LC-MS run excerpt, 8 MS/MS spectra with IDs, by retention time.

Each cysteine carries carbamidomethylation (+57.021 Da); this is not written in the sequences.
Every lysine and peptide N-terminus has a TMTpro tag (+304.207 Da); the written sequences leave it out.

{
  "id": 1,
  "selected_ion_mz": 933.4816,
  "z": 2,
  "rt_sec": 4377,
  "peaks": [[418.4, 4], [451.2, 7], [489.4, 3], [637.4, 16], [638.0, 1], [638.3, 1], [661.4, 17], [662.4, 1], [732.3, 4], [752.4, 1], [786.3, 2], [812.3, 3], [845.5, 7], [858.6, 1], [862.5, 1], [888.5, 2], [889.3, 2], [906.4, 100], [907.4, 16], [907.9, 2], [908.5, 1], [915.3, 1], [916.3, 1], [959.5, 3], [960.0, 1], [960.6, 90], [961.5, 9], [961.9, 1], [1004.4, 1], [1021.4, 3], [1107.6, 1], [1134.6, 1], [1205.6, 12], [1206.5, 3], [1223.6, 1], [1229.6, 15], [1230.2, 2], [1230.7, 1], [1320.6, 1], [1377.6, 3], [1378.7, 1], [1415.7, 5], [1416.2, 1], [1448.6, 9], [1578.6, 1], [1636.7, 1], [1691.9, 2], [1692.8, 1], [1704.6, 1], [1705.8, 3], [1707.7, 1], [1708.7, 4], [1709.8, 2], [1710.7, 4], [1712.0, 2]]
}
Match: LAGDAIDPGDADYLR
Assignment confidence: confident
Close rivals: none
Precursor mass error: -0.3 ppm | Explained intensity: 86% | Bonds covered: 8 of 14 | Organism: Streptomyces formicae | Neutral mass: 1864.949 Da
Peak annotations: 451.2 y3 +YLR | 637.4 y5 +AD | 906.4 y8 +PGD | 1021.4 y9 +D | 1205.6 y11 +AI | 1377.6 y13 +GD | 1448.6 y14 +A | 418.4 b1 +L | 489.4 b2 +A | 661.4 b4 +GD | 732.3 b5 +A | 845.5 b6 +I | 960.6 b7 +D | 1229.6 b10 +PGD | 1415.7 b12 +AD | 888.5 y8-H2O | 662.4 b4 isotope | 907.4 y8 isotope | 961.5 b7 isotope | 1206.5 y11 isotope | 1378.7 y13 isotope

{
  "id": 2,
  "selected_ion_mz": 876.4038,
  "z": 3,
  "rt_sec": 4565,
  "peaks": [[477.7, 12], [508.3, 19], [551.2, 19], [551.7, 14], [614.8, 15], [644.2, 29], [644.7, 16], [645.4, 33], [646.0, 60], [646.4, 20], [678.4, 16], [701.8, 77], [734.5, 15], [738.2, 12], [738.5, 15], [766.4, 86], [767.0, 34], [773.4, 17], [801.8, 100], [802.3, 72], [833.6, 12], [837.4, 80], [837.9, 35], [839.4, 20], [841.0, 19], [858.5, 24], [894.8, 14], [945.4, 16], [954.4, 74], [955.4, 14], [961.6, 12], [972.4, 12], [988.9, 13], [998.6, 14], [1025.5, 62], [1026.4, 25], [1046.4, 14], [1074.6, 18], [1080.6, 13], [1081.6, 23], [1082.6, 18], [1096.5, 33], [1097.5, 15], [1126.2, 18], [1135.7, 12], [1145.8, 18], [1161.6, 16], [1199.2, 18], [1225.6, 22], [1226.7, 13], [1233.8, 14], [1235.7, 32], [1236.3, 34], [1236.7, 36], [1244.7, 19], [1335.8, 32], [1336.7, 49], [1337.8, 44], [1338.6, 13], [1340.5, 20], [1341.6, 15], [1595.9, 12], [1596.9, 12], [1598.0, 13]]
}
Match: HEWSQEWDEAADTSDFTLR
Assignment confidence: confident
Close rivals: none
Precursor mass error: -0.0 ppm | Explained intensity: 46% | Bonds covered: 11 of 18 | Organism: Streptomyces formicae | Neutral mass: 2626.190 Da
Peak annotations: 738.5 y6 | 839.4 y7 +T | 954.4 y8 +D | 1025.5 y9 +A | 1096.5 y10 +A | 1225.6 y11 +E | 1340.5 y12 +D | 972.4 b5 | 551.2 b6++ +E | 644.2 b7++ +W | 701.8 b8++ +D | 766.4 b9++ +E | 801.8 b10++ +A | 837.4 b11++ +A | 894.8 b12++ +D | 945.4 b13++ +T | 988.9 b14++ +S | 1046.4 b15++ +D | 1161.6 b17-H2O++ | 477.7 y8++ or b5-H2O++ | 1026.4 y9 isotope | 1097.5 y10 isotope | 1226.7 y11 isotope | 1341.6 y12 isotope

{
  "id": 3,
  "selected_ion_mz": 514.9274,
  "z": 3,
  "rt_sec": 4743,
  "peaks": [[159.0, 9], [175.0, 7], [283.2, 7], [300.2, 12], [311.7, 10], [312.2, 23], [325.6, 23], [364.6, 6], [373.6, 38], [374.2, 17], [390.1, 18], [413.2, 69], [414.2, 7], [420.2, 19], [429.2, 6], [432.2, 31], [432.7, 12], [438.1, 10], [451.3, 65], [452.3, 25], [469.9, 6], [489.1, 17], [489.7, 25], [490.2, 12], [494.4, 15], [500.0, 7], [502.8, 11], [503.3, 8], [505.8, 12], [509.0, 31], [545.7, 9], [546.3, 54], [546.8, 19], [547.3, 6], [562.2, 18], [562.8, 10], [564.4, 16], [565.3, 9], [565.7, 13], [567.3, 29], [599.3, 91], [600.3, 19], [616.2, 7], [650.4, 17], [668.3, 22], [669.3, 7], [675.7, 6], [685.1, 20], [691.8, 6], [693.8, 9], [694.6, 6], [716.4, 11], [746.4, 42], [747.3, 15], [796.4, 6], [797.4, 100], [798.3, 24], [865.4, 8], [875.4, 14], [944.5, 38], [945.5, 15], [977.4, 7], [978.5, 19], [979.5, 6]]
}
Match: DFTEFWTHR
Assignment confidence: confident
Close rivals: none
Precursor mass error: +1.0 ppm | Explained intensity: 58% | Bonds covered: 8 of 8 | Organism: Streptomyces formicae | Neutral mass: 1541.760 Da
Peak annotations: 175.0 y1 +R | 312.2 y2 +H | 413.2 y3 +T | 599.3 y4 +W | 300.2 y4++ | 746.4 y5 +F | 373.6 y5++ | 875.4 y6 +E | 438.1 y6++ | 489.1 y7++ +T | 562.2 y8++ +F | 420.2 b1 +D | 567.3 b2 +F | 668.3 b3 +T | 797.4 b4 +E | 944.5 b5 +F | 616.2 b7++ +WT | 685.1 b8++ +H | 429.2 y6-H2O++ | 650.4 b3-H2O | 675.7 b8-H2O++ | 509.0 p-H2O+++ | 159.0 immonium W | 414.2 y3 isotope | 600.3 y4 isotope | 669.3 b3 isotope | 747.3 y5 isotope | 798.3 b4 isotope | 945.5 b5 isotope

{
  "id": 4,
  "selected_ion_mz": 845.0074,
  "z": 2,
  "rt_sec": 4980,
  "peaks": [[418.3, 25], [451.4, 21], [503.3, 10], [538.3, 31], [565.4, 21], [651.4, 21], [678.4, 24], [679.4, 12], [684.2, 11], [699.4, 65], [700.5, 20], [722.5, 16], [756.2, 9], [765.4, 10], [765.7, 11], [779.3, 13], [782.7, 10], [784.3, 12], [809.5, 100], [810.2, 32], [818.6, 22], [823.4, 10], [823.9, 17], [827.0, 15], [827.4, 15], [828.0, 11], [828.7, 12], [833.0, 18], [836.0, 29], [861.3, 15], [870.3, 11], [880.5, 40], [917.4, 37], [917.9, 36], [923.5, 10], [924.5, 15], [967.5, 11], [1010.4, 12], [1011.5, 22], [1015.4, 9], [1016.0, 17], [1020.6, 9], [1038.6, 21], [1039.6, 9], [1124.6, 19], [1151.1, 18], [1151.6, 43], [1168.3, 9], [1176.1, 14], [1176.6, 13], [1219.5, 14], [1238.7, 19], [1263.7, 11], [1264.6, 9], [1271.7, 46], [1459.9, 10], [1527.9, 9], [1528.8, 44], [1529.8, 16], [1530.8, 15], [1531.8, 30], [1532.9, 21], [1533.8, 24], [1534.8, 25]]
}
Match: LFLSDSAISK
Assignment confidence: confident
Close rivals: none
Precursor mass error: -0.2 ppm | Explained intensity: 43% | Bonds covered: 9 of 9 | Organism: Streptomyces formicae | Neutral mass: 1688.000 Da
Peak annotations: 451.4 y1 +K | 538.3 y2 +S | 651.4 y3 +I | 722.5 y4 +A | 809.5 y5 +S | 924.5 y6 +D | 1011.5 y7 +S | 1124.6 y8 +L | 1271.7 y9 +F | 418.3 b1 +L | 565.4 b2 +F | 678.4 b3 +L | 765.4 b4 +S | 880.5 b5 +D | 967.5 b6 +S | 1038.6 b7 +A | 1151.6 b8 +I | 1238.7 b9 +S | 1020.6 b7-H2O | 836.0 p-H2O++ | 679.4 b3 isotope | 1039.6 b7 isotope

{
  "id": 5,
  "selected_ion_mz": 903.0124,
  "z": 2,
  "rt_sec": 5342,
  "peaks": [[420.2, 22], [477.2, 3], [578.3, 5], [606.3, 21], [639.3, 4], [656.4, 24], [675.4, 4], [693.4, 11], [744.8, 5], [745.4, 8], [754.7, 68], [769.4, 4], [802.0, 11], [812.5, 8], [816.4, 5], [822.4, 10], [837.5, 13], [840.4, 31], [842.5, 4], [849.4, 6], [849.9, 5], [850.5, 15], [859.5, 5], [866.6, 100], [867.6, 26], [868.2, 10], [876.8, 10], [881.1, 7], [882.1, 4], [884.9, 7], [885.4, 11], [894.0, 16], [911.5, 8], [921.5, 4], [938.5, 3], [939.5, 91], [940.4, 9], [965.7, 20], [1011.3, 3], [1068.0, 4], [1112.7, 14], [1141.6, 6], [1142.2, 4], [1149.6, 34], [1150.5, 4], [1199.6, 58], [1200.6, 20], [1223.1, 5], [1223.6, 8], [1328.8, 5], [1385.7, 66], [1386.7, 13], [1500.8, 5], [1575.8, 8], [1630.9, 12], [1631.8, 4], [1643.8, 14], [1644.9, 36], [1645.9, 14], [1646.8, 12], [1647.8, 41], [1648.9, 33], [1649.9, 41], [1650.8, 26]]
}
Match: DGESFVPLPATVLR
Assignment confidence: confident
Close rivals: none
Precursor mass error: +2.6 ppm | Explained intensity: 59% | Bonds covered: 9 of 13 | Organism: Streptomyces formicae | Neutral mass: 1804.010 Da
Peak annotations: 656.4 y6 | 769.4 y7 +L | 866.6 y8 +P | 965.7 y9 +V | 1112.7 y10 +F | 1199.6 y11 +S | 1328.8 y12 +E | 1385.7 y13 +G | 420.2 b1 +D | 477.2 b2 +G | 606.3 b3 +E | 693.4 b4 +S | 840.4 b5 +F | 939.5 b6 +V | 1149.6 b8 +PL | 1630.9 b13 | 639.3 y6-NH3 | 675.4 b4-H2O | 822.4 b5-H2O | 921.5 b6-H2O | 1500.8 b12-NH3 | 578.3 a3 | 812.5 a5 | 911.5 a6 | 894.0 p-H2O++ | 867.6 y8 isotope | 940.4 b6 isotope | 1150.5 b8 isotope | 1200.6 y11 isotope | 1386.7 y13 isotope | 1631.8 b13 isotope

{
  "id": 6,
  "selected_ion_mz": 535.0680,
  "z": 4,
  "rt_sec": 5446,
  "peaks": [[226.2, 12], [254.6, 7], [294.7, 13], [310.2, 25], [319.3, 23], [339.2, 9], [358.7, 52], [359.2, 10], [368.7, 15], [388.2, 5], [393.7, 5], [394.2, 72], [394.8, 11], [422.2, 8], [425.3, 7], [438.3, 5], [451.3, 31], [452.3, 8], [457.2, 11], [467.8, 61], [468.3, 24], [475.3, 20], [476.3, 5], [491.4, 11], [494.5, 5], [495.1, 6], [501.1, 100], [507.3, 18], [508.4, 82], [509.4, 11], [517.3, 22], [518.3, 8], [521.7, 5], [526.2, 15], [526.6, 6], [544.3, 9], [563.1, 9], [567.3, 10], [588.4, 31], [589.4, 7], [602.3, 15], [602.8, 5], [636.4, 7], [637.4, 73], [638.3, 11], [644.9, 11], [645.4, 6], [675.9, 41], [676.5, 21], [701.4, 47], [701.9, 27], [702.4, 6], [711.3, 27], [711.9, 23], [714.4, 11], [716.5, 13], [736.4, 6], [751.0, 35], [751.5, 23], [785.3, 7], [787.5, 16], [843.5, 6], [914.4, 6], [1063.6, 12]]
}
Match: LGIQAFEPQLVEGK
Assignment confidence: confident
Close rivals: none
Precursor mass error: -0.5 ppm | Explained intensity: 61% | Bonds covered: 11 of 13 | Organism: Streptomyces formicae | Neutral mass: 2136.243 Da
Peak annotations: 451.3 y1 +K | 226.2 y1++ | 508.4 y2 +G | 254.6 y2++ | 637.4 y3 +E | 319.3 y3++ | 736.4 y4 +V | 368.7 y4++ | 425.3 y5++ +L | 602.3 y8++ +EPQ | 675.9 y9++ +F | 711.3 y10++ +A | 475.3 b2 +LG | 588.4 b3 +I | 716.5 b4 +Q | 358.7 b4++ | 787.5 b5 +A | 394.2 b5++ | 467.8 b6++ +F | 1063.6 b7 +E | 644.9 b9++ +PQ | 701.4 b10++ +L | 751.0 b11++ +V | 457.2 b2-H2O | 452.3 y1 isotope | 476.3 b2 isotope | 509.4 y2 isotope | 589.4 b3 isotope | 638.3 y3 isotope

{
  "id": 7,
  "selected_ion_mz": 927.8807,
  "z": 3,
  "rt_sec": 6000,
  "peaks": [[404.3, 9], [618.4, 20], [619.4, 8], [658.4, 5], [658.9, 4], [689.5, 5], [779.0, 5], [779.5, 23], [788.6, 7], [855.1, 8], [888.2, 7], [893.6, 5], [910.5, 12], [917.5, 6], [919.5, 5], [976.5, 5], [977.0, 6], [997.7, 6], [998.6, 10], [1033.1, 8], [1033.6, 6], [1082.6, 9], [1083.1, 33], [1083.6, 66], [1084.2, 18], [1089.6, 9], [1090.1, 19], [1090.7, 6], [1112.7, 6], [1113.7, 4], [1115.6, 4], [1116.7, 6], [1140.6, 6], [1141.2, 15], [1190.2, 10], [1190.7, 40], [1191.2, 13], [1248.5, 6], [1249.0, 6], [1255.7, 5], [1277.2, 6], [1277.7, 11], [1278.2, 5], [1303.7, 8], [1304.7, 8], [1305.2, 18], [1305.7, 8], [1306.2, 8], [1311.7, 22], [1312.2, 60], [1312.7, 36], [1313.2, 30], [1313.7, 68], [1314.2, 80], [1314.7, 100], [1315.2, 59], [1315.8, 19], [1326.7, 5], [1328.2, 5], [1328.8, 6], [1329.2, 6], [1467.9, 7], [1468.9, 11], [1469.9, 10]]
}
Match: VVDAVEQLRPVGVGINLLPYAVR
Assignment confidence: confident
Close rivals: none
Precursor mass error: -1.2 ppm | Explained intensity: 23% | Bonds covered: 9 of 22 | Organism: Streptomyces formicae | Neutral mass: 2780.620 Da
Peak annotations: 1115.6 y10 | 1467.9 y14 | 997.7 y18++ | 1083.1 y20++ +AV | 1190.2 y22++ +VD | 404.3 b1 +V | 618.4 b3 +VD | 689.5 b4 +A | 788.6 b5 +V | 917.5 b6 +E | 1314.7 b9 +QLR | 1033.1 b17++ | 1089.6 b18++ +L | 910.5 b15-NH3++ or b15-H2O++ | 619.4 b3 isotope

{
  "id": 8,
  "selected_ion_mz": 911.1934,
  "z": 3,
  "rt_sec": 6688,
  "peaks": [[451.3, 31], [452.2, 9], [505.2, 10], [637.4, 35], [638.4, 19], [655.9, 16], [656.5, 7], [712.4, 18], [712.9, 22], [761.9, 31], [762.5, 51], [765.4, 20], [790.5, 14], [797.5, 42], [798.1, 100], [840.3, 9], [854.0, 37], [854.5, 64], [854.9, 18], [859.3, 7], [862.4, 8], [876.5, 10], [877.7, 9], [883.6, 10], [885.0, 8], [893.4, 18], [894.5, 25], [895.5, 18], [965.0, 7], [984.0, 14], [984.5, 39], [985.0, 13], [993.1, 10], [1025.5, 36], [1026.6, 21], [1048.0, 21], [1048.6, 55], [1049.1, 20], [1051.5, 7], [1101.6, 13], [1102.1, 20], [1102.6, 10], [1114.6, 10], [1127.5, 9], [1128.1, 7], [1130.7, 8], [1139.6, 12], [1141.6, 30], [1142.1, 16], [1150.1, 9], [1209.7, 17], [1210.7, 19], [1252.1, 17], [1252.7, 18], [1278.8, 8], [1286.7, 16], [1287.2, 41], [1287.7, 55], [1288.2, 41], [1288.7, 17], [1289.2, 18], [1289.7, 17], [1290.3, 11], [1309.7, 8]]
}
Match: EAPFKEIVALMEQWK
Assignment confidence: confident
Close rivals: none
Precursor mass error: -0.6 ppm | Explained intensity: 38% | Bonds covered: 9 of 14 | Neutral mass: 2730.558 Da
Peak annotations: 451.3 y1 +K | 637.4 y2 +W | 765.4 y3 +Q | 894.5 y4 +E | 1025.5 y5 +M | 1209.7 y7 +AL | 1114.6 y13++ | 505.2 b2 +EA | 712.9 b7++ | 761.9 b8++ +V | 797.5 b9++ +A | 854.5 b10++ +L | 984.5 b12++ +ME | 1048.0 b13++ +Q | 1141.6 b14++ +W | 876.5 y4-H2O | 452.2 y1 isotope | 638.4 y2 isotope | 895.5 y4 isotope | 1026.6 y5 isotope

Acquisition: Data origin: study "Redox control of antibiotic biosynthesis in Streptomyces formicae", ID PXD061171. The sample derives from Streptomyces formicae. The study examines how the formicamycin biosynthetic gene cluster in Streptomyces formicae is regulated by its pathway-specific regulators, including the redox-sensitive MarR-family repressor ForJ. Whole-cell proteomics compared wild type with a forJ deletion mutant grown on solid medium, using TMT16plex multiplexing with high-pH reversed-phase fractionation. The sample: material: whole-cell biomass; medium: SFM agar; time: 5 days growth. Proteolysis: trypsin. The mass spectrometer used was Orbitrap Eclipse, with CID as the fragmentation method. Fragments were measured at unit resolution, so match them within 0.5 m/z.